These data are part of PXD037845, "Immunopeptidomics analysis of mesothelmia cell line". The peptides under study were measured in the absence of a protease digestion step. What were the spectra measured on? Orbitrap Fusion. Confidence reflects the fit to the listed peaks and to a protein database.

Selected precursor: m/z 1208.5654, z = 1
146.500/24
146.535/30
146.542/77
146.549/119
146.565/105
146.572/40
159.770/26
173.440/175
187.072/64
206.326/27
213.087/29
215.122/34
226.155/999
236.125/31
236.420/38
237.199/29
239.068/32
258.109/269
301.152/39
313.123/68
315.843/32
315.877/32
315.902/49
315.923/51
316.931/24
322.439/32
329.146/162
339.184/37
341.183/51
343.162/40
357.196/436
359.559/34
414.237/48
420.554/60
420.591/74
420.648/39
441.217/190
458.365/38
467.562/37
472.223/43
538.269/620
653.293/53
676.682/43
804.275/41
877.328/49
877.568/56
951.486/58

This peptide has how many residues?
The peptide has 11 residues.

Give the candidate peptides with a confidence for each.
GEAALNDPKMY
Match probability: 0.99
Alternatives: n/a

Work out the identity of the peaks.
538.269	y4
357.196	int PKM
258.109	b3
441.217	y3
329.146	b4
313.123	y2
187.072	b2
653.293	y5
341.183	int DPK
472.223	int DPKM
343.162	int LND
301.152	a4

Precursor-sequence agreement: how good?
m/z (calc) = 1208.5616; error = +3.1 ppm.

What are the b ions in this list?
b2, b3 and b4.

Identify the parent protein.
Cullin-1 (CUL1, Q13616), residues 356 to 366.

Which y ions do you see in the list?
y2, y3, y4 and y5.